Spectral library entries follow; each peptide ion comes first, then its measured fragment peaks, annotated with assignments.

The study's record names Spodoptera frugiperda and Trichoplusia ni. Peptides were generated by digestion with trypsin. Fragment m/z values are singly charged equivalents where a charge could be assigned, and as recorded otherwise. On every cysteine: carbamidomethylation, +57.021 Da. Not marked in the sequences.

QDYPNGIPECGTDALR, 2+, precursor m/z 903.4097
131.118 (6%)
133.043 (3%) [imm. C(cam)]
136.076 (19%) [imm. Y]
167.082 (3%)
175.119 (12%) [y1]
198.087 (3%)
212.103 (13%) [internal-PN]
216.098 (4%) [a2]
226.082 (11%) [b2-H2O]
227.066 (6%) [b2-NH3]
244.093 (25%) [b2]
246.127 (3%)
257.095 (2%)
269.124 (28%) [internal-PNG]
274.122 (9%)
275.081 (3%)
286.151 (3%)
300.118 (3%)
312.154 (3%)
329.145 (4%)
336.203 (3%)
337.187 (14%)
354.213 (14%)
359.240 (20%) [y3]
369.140 (3%)
382.208 (8%) [internal-PNGI]
387.151 (3%)
389.145 (6%) [b3-H2O]
390.103 (8%)
407.156 (14%) [b3]
428.177 (3%)
432.190 (3%) [internal-YPNG]
444.154 (3%) [internal-PECG]
489.176 (4%)
503.191 (5%)
509.734 (3%) [y9++]
510.271 (3%)
513.314 (12%)
517.278 (4%)
543.203 (4%)
625.296 (2%)
632.336 (3%) [y6]
658.247 (12%) [b6-NH3]
660.225 (2%) [internal-PECGTD]
672.285 (3%)
689.309 (20%)
770.344 (2%) [b7-H2O]
792.366 (8%) [y7]
802.393 (3%)
921.409 (3%) [y8]
962.423 (3%)
976.480 (2%)
1001.438 (4%) [y9-NH3]
1018.461 (100%) [y9]
1091.474 (6%)
1131.548 (3%) [y10]
1188.567 (8%) [y11]
1192.557 (2%)
1204.550 (5%)
1302.609 (7%) [y12]
1320.618 (2%)
1382.637 (3%) [y13-NH3]
1399.662 (23%) [y13]
1787.801 (3%)
Certainty: very strong

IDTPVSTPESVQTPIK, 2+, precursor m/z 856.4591
129.102 (5%) [y1-H2O]
130.086 (3%) [y1-NH3]
136.076 (11%)
147.113 (10%) [y1]
169.134 (56%) [internal-PV-CO]
171.113 (7%) [internal-TP-CO]
175.119 (5%)
181.097 (6%) [internal-TP-H2O]
183.149 (6%) [internal-PI-CO]
197.128 (32%) [internal-PV]
199.108 (11%) [internal-TP]
201.123 (8%) [a2]
211.144 (5%) [internal-PI]
217.082 (7%) [internal-DT]
227.103 (6%) [internal-PE]
229.118 (28%) [b2]
235.144 (3%)
249.160 (6%)
253.081 (4%)
266.150 (13%) [internal-PVS-H2O]
268.129 (4%)
280.165 (11%) [internal-TPV-H2O]
284.161 (19%) [internal-PVS]
296.123 (6%) [internal-DTP-H2O]
298.176 (10%) [internal-TPV]
312.155 (5%) [b3-H2O]
314.134 (7%) [internal-DTP]
330.166 (12%) [b3]
347.102 (4%)
349.187 (7%)
357.250 (27%) [y3]
367.198 (18%)
383.195 (10%)
385.208 (12%) [internal-TPVS]
395.192 (6%)
413.203 (7%) [internal-DTPV]
427.219 (4%) [b4]
458.298 (17%) [y4]
468.244 (5%)
480.281 (4%)
496.240 (3%)
499.780 (5%) [y9++]
508.277 (5%) [b5-H2O]
541.260 (6%) [internal-PESVQ]
565.262 (4%)
569.332 (5%) [y5-NH3]
583.272 (3%)
586.357 (11%) [y5]
613.316 (5%) [b6]
624.297 (11%)
642.309 (10%) [internal-PESVQT]
685.426 (5%) [y6]
696.355 (3%) [b7-H2O]
772.457 (12%) [y7]
901.497 (4%) [y8]
980.537 (8%) [y9-H2O]
998.551 (100%) [y9]
1099.599 (21%) [y10]
1150.609 (8%)
1168.619 (6%) [y11-H2O]
1182.522 (3%)
1186.632 (56%) [y11]
1285.702 (11%) [y12]
1382.751 (17%) [y13]
Certainty: very strong

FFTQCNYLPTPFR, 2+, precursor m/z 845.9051
110.072 (13%)
119.082 (7%)
120.081 (100%) [imm. F]
129.102 (17%)
130.086 (10%)
133.043 (6%) [imm. C(cam)]
133.086 (30%)
136.076 (21%) [imm. Y]
147.113 (19%)
169.133 (7%)
175.119 (34%) [y1]
177.101 (10%)
180.102 (10%)
185.165 (7%)
195.076 (6%)
197.128 (7%)
201.123 (7%)
205.097 (8%)
213.160 (6%)
229.119 (6%)
230.113 (15%) [internal-TQ]
244.166 (12%)
267.149 (44%) [a2]
274.188 (34%)
275.080 (6%) [internal-CN]
276.133 (16%)
277.114 (10%)
294.181 (13%)
295.144 (23%) [b2]
316.096 (21%)
334.106 (15%)
378.180 (9%) [b3-H2O]
393.250 (13%)
395.208 (9%)
401.184 (7%)
402.216 (13%) [y3-NH3]
419.241 (22%) [y3]
423.203 (16%)
429.180 (8%)
438.143 (6%) [internal-CNY]
454.229 (6%)
500.219 (12%)
508.289 (7%)
536.286 (11%)
599.335 (8%) [y5-H2O]
600.324 (8%)
617.342 (79%) [y5]
635.356 (7%)
724.436 (7%)
730.425 (29%) [y6]
875.461 (25%)
893.492 (16%) [y7]
928.528 (54%)
939.413 (6%)
974.526 (22%)
1007.533 (23%) [y8]
1073.596 (28%)
1167.560 (39%) [y9]
1172.664 (19%)
1243.714 (7%)
1244.703 (9%)
1278.593 (7%) [y10-NH3]
1295.626 (13%) [y10]
1396.672 (18%) [y11]
Certainty: very strong